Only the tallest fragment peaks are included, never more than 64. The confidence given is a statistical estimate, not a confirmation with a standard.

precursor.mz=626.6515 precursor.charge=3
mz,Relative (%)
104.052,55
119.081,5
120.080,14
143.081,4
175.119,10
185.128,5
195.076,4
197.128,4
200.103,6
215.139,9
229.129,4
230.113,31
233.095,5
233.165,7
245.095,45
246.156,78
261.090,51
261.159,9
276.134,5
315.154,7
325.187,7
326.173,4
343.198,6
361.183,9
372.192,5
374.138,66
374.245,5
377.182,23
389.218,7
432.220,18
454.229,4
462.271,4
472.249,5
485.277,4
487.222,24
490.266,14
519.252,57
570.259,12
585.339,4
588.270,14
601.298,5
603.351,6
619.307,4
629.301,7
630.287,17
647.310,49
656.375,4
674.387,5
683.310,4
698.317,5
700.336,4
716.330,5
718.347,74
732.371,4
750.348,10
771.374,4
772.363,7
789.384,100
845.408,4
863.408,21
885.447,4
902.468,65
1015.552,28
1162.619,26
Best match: (+42.01)-AMEITQFLLAAQSADAR, probability 0.99
Modified residues: acetylation on the N-terminus; Error: -1.4 ppm; Intensity explained: 91%
Assigned peaks:
| m/z | ion |
|---|---|
| 175.119 | y1 |
| 246.156 | y2 |
| 361.183 | y3 |
| 432.220 | y4 |
| 519.252 | y5 |
| 647.310 | y6 |
| 718.347 | y7 |
| 789.384 | y8 |
| 902.468 | y9 |
| 1015.552 | y10 |
| 1162.619 | y11 |
| 245.095 | b2 |
| 374.138 | b3 |
| 487.222 | b4 |
| 588.270 | b5 |
| 716.330 | b6 |
| 229.129 | y2-NH3 |
| 629.301 | y6-H2O |
| 630.287 | y6-NH3 |
| 315.154 | y6-H2O^2 |
| 700.336 | y7-H2O |
| 771.374 | y8-H2O |
| 772.363 | y8-NH3 |
| 885.447 | y9-NH3 |
| 570.259 | b5-H2O |
| 698.317 | b6-H2O |
| 143.081 | int. AA |
| 185.128 | int. LA |
| 197.128 | int. IT-H2O |
| 200.103 | int. AQ |
| 215.139 | int. IT |
| 230.113 | int. TQ |
| 233.095 | int. ME-CO |
| 233.165 | int. FL-CO |
| 261.090 | int. ME |
| 261.159 | int. FL |
| 276.134 | int. QF |
| 325.187 | int. ITQ-H2O |
| 343.198 | int. ITQ |
| 374.245 | int. FLL |
| 377.182 | int. TQF |
| 389.218 | int. QFL |
| 490.266 | int. ITQF |
| 104.052 | Imm-M |
| 120.080 | Imm-F |

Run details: Source species: Arabidopsis thaliana. Sample conditions: genotype: DCS3 overexpression (HA tag); treatment: immunoprecipitation bait DCS3 (HA tag). The enzyme used for digestion was trypsin. For these measurements the instrument was Orbitrap Fusion and fragmentation was done by HCD.